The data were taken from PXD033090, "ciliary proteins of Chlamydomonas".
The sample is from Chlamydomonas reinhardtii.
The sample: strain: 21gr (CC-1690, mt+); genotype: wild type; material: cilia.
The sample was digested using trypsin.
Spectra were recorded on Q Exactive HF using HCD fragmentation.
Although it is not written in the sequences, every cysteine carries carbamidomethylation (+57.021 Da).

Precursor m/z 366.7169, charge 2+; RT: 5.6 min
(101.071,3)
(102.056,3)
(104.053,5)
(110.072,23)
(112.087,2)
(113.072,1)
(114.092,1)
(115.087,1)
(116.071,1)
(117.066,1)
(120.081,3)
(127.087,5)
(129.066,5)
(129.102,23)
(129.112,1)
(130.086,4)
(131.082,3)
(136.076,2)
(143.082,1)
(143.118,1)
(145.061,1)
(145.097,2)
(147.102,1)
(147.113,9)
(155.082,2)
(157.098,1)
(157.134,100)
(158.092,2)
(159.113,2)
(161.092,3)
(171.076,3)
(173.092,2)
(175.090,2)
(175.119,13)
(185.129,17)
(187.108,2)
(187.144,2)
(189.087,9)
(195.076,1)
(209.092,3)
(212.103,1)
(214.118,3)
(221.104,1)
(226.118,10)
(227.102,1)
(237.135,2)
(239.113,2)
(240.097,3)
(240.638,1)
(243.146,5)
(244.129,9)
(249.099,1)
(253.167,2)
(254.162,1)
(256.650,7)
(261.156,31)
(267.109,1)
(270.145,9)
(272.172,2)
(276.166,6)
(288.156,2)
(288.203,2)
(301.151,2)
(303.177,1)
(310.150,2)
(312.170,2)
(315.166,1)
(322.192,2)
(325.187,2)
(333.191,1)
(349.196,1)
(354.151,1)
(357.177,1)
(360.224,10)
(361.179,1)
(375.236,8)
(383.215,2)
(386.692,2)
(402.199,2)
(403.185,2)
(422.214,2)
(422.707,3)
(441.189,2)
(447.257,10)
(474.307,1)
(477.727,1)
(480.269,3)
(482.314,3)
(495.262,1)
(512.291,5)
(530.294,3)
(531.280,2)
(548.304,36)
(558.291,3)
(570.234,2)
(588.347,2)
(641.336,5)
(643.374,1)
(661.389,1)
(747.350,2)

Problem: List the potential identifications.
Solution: AITSVNK
Confidence: 99%
Next best: nothing close

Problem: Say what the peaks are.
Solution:
| m/z | ion |
|---|---|
| 129.102 | y1-H2O |
| 130.086 | y1-NH3 |
| 147.113 | y1 |
| 157.134 | a2 |
| 159.113 | internal-SV-CO |
| 161.092 | internal-TS-CO |
| 171.076 | internal-TS-H2O |
| 185.129 | b2 |
| 187.108 | internal-SV |
| 189.087 | internal-TS |
| 214.118 | internal-VN |
| 243.146 | y2-H2O |
| 244.129 | y2-NH3 |
| 261.156 | y2 |
| 270.145 | internal-TSV-H2O |
| 288.156 | internal-TSV |
| 301.151 | internal-SVN |
| 322.192 | y6-H2O²⁺ |
| 360.224 | y3 |
| 402.199 | internal-TSVN |
| 447.257 | y4 |
| 530.294 | y5-H2O |
| 531.280 | y5-NH3 |
| 548.304 | y5 |
| 643.374 | y6-H2O |
| 661.389 | y6 |

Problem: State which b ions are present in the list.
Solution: b2.

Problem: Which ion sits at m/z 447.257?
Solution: The ion y4 accounts for m/z 447.257: the last 4 residues (SVNK), charge 1+.

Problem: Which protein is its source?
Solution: Dynein-1-alpha heavy chain, flagellar inner arm I1 complex (DHC1, Q9SMH3), residues 1106 to 1112 (other genes whose proteins hold it: 1).

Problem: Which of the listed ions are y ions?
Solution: y1, y2, y3, y4, y5 and y6.